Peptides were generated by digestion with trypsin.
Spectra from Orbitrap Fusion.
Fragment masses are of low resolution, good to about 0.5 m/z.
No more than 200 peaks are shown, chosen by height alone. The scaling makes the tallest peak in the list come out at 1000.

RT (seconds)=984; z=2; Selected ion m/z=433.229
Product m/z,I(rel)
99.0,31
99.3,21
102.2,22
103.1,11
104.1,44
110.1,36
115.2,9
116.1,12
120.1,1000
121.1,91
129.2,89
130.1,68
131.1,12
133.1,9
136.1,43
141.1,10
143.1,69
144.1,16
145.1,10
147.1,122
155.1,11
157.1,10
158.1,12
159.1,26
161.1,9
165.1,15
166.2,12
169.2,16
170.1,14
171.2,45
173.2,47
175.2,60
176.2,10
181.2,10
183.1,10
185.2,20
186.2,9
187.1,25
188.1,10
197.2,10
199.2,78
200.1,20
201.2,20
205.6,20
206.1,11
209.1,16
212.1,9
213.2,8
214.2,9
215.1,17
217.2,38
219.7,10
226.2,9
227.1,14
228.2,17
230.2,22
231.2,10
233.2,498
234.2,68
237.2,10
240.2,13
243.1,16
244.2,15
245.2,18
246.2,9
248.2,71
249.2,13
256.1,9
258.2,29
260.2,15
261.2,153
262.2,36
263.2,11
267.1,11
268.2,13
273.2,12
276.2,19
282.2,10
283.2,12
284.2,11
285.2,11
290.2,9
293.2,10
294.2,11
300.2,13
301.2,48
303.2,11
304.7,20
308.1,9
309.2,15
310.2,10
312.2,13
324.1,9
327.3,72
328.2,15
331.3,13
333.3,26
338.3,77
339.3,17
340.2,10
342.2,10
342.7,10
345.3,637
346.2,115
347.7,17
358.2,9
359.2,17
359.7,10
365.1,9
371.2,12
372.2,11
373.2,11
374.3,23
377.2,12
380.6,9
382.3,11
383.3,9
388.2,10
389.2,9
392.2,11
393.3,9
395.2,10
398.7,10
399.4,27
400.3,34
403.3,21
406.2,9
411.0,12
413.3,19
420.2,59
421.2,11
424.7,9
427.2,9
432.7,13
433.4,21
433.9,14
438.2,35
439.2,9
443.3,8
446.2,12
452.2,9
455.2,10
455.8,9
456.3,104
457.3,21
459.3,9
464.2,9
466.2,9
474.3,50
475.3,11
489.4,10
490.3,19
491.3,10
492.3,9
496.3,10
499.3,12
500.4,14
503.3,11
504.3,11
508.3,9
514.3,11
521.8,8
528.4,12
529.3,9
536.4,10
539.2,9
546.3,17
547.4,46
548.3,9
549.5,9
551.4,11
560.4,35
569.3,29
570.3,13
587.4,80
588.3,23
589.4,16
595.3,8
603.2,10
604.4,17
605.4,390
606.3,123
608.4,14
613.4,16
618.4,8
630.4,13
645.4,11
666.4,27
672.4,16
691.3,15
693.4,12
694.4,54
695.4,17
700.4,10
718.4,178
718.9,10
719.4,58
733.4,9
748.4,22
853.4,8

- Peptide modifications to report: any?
  Negative.

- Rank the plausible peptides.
  FLMEPTK
Match probability: 99%

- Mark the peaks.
  * 147.1 = y1+
* 248.2 = y2+
* 345.3 = y3+
* 474.3 = y4+
* 605.4 = y5+
* 718.4 = y6+
* 261.2 = b2+
* 719.4 = b6+
* 129.2 = y1-H2O+
* 230.2 = y2-H2O+
* 327.3 = y3-H2O+
* 456.3 = y4-H2O+
* 587.4 = y5-H2O+
* 374.3 = b3-H2O+
* 233.2 = a2+
* 104.1 = immonium M
* 475.3 = y4+ isotope
* 606.3 = y5+ isotope

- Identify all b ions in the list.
  b2 and b6.

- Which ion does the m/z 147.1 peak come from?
  At m/z 147.1: y1+, corresponding to the last residue (K), charge 1+.